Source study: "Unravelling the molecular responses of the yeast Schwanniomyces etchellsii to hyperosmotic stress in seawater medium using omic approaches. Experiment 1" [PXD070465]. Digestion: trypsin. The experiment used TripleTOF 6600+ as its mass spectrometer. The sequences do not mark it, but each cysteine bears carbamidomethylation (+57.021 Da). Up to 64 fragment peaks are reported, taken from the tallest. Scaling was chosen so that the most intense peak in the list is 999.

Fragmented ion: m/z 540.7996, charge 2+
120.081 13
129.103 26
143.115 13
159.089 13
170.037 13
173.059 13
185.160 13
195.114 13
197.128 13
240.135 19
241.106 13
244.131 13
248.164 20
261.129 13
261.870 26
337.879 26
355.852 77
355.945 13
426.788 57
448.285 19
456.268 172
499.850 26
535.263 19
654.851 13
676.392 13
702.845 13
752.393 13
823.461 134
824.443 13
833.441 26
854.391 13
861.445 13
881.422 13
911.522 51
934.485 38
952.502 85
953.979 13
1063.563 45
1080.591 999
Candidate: KEFEVSITK
How sure: near certain
Molecular formula: C49H81N11O16; Precursor error: -1.5 ppm; Observed mass: 1079.585 Da
Interpreted peaks: {"y2 +TK": 248.164, "y4 +SI": 448.285, "y6 +EV": 676.392, "y7 +F": 823.461, "y8 +E": 952.502, "b7": 833.441, "b8 +T": 934.485, "y1-H2O": 129.103, "b2-H2O": 240.135, "immonium F": 120.081}